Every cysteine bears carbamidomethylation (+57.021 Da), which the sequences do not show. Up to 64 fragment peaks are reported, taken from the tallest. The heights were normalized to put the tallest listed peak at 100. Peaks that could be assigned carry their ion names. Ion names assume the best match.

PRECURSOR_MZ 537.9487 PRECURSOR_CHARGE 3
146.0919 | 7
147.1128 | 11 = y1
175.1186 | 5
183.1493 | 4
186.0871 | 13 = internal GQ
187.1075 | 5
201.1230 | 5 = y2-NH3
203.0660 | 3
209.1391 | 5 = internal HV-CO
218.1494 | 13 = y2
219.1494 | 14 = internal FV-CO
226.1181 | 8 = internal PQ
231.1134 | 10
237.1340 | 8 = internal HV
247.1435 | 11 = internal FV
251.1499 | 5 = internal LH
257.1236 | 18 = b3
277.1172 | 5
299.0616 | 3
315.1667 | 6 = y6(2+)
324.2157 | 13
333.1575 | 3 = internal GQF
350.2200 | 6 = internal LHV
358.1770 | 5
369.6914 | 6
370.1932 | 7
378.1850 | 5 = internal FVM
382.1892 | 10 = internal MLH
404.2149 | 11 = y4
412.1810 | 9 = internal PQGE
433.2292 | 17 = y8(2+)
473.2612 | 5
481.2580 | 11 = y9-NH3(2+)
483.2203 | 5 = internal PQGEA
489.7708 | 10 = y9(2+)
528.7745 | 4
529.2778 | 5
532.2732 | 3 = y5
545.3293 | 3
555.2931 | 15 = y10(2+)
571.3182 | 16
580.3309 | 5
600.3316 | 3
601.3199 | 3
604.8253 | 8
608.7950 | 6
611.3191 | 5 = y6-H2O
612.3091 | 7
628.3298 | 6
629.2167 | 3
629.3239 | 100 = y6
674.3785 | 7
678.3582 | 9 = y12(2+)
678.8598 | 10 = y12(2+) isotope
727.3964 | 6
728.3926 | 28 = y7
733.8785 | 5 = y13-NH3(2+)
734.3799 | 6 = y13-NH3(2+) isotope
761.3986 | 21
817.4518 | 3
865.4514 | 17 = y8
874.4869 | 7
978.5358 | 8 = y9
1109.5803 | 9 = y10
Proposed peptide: AGQFVMLHVPQGEAK, probability 0.99
Modified residues: none | Calculated mass: 1610.8239 Da | Cleavages seen: 10 of 14 | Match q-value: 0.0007 | Source protein: Phenol 2-monooxygenase (B9G79_07045, A0A1Z3N7A6) | Position in protein: 39-53 | Observed mass: 1610.824 Da

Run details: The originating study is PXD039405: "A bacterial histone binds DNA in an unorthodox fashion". Sample details: organism: Bdellovibrio bacteriovorus; material: cells; extract: whole cell extract; method: Q Exactive, HCD, 120 min gradient. Proteins were proteolysed with trypsin. The experiment used HCD for fragmentation.